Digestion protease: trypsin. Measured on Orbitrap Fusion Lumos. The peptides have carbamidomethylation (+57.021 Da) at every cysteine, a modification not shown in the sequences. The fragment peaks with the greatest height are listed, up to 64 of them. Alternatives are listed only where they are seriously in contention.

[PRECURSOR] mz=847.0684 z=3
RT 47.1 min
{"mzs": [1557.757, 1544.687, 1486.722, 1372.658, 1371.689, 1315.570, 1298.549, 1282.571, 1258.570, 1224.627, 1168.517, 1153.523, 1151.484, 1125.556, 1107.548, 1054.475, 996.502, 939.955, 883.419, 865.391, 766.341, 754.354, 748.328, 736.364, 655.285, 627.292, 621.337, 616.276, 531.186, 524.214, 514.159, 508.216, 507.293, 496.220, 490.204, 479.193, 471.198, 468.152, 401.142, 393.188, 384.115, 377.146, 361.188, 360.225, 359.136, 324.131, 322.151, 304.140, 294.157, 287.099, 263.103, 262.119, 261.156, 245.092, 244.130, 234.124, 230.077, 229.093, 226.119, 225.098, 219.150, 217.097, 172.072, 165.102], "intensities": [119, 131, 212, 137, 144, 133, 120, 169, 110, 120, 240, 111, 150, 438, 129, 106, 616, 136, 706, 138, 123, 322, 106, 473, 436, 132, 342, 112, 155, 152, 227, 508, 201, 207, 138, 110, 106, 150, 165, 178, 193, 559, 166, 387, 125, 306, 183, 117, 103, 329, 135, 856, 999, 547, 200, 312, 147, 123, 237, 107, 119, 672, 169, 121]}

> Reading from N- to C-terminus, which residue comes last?
K, lysine.

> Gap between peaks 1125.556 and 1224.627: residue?
The residue matching the gap of 99.071 is valine (V), residue mass 99.068.

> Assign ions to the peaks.
172.072 int. NG, 225.098 int. SH, 229.093 int. NN, 230.077 int. DN, 234.124 a2, 244.130 y2-NH3, 245.092 b2-NH3, 261.156 y2, 262.119 b2, 263.103 int. DF, 287.099 int. NGD, 304.140 int. PSH-H2O, 322.151 int. PSH, 324.131 int. HAD, 359.136 b3-NH3, 360.225 y3, 361.188 int. NFV, 377.146 int. FDN, 393.188 int. PSHA, 401.142 int. NNGD, 471.198 int. HADF, 507.293 y4, 508.216 int. PSHAD, 524.214 int. FDNF, 531.186 b5-NH3, 621.337 y5, 655.285 int. PSHADF, 736.364 y6, 939.955 y16++, 1107.548 y9-H2O, 1125.556 y9, 1151.484 b11-NH3, 1224.627 y10, 1298.549 b12-NH3, 1315.570 b12, 1371.689 y11, 1486.722 y12, 1557.757 y13

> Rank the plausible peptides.
FNNGDIPSHADFVEIFDNFVNK
Certainty: 0.99

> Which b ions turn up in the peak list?
b2 and b12.

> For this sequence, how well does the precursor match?
The mass error is +0.7 ppm, as the calculated m/z is 847.0678.

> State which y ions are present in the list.
y2, y3, y4, y5, y6, y9, y10, y11, y12, y13 and y16.